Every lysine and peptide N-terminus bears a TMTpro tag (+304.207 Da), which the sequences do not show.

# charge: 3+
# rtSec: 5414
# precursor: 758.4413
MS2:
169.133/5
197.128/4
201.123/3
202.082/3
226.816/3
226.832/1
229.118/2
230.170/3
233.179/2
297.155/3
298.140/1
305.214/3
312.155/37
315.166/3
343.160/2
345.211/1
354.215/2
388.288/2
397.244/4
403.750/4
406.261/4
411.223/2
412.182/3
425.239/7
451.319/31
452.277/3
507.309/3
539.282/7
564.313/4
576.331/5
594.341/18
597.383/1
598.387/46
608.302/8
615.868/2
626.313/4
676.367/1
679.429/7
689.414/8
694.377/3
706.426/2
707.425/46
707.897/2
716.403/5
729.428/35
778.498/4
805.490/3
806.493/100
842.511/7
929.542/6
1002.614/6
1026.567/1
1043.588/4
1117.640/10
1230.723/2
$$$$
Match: TTSIVPVDLNSLMFK, probability 0.99
Mods: only the fixed ones; Formula: C91[13C]14H175N19[15N]4O29S; Theoretical neutral mass: 2272.2998 Da; Explained intensity: 89%; Precursor neutral mass: 2272.302 Da
Labelled peaks: int VP-CO at 169.13 | int VP at 197.13 | int SI at 201.12 | int NS at 202.08 | int DL at 229.12 | int LNS-H2O at 297.16 | whole tag at 305.21 | int PVD at 312.16 | int LNS at 315.17 | int DLN at 343.16 | int SIVP at 397.24 | b1 at 406.26 | int VPVD at 411.22 | int PVDL at 425.24 | y1 at 451.32 | b2 at 507.31 | int PVDLN at 539.28 | b3-H2O at 576.33 | b3 at 594.34 | y2 at 598.39 | int PVDLNS at 626.31 | a4 at 679.43 | b4-H2O at 689.41 | b4 at 707.43 | y3 at 729.43 | a5 at 778.50 | b5 at 806.49 | y4 at 842.51 | y5 at 929.54 | b7 at 1002.61 | y6-NH3 at 1026.57 | y6 at 1043.59 | b8 at 1117.64 | b9 at 1230.72

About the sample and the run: Digestion enzyme: trypsin. For these measurements the instrument was Orbitrap Fusion Lumos.